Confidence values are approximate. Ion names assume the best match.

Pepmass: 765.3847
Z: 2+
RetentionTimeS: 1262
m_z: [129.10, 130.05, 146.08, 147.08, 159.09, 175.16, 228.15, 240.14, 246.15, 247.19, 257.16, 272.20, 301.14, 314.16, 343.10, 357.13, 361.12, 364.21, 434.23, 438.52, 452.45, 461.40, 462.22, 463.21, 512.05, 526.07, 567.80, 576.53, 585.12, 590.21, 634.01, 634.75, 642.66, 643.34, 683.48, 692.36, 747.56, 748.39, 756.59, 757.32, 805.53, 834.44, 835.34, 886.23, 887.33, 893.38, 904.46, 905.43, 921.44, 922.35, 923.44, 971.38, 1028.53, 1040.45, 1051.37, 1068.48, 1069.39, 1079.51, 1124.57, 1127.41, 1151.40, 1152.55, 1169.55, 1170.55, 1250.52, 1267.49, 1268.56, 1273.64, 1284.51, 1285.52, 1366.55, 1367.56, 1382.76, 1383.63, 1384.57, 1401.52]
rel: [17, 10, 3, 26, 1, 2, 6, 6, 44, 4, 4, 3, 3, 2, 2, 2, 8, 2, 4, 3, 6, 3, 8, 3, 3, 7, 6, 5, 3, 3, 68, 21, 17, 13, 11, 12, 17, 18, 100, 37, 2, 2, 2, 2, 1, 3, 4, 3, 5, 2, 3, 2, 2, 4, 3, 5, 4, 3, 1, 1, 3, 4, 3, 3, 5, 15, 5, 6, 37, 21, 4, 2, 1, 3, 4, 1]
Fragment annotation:
y1 147.08
y2 246.15
y3 361.12
y4 462.22
y7 923.44
y8 1079.51
y10 1273.64
b2 257.16
b3 314.16
b7 921.44
b8 1068.48
b9 1169.55
b10 1284.51
b10^2 642.66
y1-H2O 129.10
y2-H2O 228.15
y11-NH3 1384.57
b2-NH3 240.14
b4-NH3 434.23
b5-NH3 590.21
b7-NH3 904.46
b8-NH3 1051.37
b9-NH3 1152.55
b10-NH3 1267.49
b10-H2O^2 634.01
b11-NH3 1366.55
b11-H2O^2 683.48
a7 893.38
a8 1040.45
b11^2 or y11-H2O^2 692.36
parent-H2O^2 756.59
parent-NH3^2 757.32
W immonium 159.09
y4+i 463.21
b7+i 922.35
b8+i 1069.39
b10-NH3+i 1268.56
b10+i 1285.52
b11-NH3+i 1367.56
Call: QQGHRQWFTDVK (99%)
Modifications: none
Theoretical neutral mass: 1528.7535 Da
Bonds covered: 9 of 11
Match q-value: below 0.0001

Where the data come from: Digested with trypsin. Instrument: Orbitrap Fusion, HCD. Fragment m/z values are accurate only to about 0.5.